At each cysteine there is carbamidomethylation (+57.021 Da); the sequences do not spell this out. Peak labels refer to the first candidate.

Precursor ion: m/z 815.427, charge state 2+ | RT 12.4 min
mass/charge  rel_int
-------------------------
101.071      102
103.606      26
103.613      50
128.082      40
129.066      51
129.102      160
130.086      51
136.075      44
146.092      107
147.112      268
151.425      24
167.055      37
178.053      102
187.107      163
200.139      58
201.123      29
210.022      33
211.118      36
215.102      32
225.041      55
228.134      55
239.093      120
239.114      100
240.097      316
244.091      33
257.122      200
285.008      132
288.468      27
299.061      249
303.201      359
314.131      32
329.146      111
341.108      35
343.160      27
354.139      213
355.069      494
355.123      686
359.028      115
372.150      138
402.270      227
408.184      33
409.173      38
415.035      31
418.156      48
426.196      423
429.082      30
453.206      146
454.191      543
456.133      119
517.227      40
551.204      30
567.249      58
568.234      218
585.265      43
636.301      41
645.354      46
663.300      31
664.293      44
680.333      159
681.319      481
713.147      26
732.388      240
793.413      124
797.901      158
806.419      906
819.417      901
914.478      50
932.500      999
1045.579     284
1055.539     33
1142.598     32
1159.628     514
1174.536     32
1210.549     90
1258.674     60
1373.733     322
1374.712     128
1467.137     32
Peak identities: y1 147.112; y3 303.201; y4 402.270; y6 645.354; y7 732.388; y8 819.417; y9 932.500; y10 1045.579; y11 1159.628; y13 1373.733; b2 257.122; b3 372.150; b5 585.265; y1-H2O 129.102; y1-NH3 130.086; y11-NH3 1142.598; b2-H2O 239.114; b2-NH3 240.097; b3-H2O 354.139; b3-NH3 355.123; b4-H2O 453.206; b4-NH3 454.191; b5-H2O 567.249; b5-NH3 568.234; b6-H2O 680.333; b6-NH3 681.319; b7-H2O 793.413; a1 101.071; prec-H2O²⁺ 806.419; DV-CO internal 187.107; NI-CO internal 200.139; IS internal 201.123; DV internal 215.102; NI internal 228.134; QD internal 244.091; DVN internal 329.146; QDV internal 343.160; SSNE internal 418.156
Match: QQDVNIISSNEVGVK [0.99]
Elemental formula: C68H116N20O26
Calculated monoisotopic mass: 1628.8370 Da
Backbone bonds with an ion: 11 of 14
Source protein: Dolichyl-diphosphooligosaccharide--protein glycosyltransferase subunit STT3 (stt3, Q54NM9)
Protein positions: 17-31
Organism: Dictyostelium discoideum
Observed mass: 1628.839 Da
Residues whose order the peaks leave open: N10-E11, G13-V14

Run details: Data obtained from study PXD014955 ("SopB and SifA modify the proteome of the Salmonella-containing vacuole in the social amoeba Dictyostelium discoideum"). The study covers Dictyostelium discoideum and Salmonella enterica subsp. enterica serovar Typhimurium str. 14028S. Sample conditions: fraction: gel slice 1. Digestion: trypsin. Fragment spectra were generated by HCD and measured on Q Exactive.